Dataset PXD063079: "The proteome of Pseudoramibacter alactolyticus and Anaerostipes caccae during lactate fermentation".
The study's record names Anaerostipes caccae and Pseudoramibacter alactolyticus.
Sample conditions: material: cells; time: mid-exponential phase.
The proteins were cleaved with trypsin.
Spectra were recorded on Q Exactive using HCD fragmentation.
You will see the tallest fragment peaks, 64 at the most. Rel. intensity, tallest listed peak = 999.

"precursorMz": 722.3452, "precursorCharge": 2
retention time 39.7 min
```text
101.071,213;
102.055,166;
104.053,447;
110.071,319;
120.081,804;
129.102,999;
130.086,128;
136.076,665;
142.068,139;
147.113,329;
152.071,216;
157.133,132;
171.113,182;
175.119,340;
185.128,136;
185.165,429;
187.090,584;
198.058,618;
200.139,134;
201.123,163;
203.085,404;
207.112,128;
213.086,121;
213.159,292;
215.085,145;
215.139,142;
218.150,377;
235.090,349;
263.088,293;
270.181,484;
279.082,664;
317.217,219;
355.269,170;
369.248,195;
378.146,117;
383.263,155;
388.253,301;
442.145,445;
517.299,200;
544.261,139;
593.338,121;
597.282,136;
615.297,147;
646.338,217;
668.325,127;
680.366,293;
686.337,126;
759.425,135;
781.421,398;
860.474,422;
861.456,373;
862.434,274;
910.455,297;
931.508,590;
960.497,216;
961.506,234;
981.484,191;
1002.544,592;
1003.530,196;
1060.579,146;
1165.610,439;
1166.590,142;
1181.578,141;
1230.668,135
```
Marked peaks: y1+ +K 147.113, y2+ +A 218.150, y3+ +V 317.217, y4+ +A 388.253, y5+ +E 517.299, y6+ +E 646.338, y7+ +I 759.425, y8+ +T 860.474, y9+ +A 931.508, y10+ +A 1002.544, y11+ +Y 1165.610, b2+ +M(ox)M 279.082, b3+ +Y 442.145, y1-H2O+ 129.102, y1-NH3+ 130.086, y2-H2O+ 200.139, y2-NH3+ 201.123, b2-CH4SO+ 215.085, b3-CH4SO+ 378.146, Imm-E 102.055, Imm-M 104.053, Imm-Y 136.076
Peptide call: M(ox)MYAATIEEAVAK
How sure: weak
Alternative assignments: MM(ox)YAATIEEAVAK (weak)
The site of the modification is ambiguous.
Source protein: Uncharacterized protein (HMP0721_1535, E6MHQ0)
Organism: Pseudoramibacter alactolyticus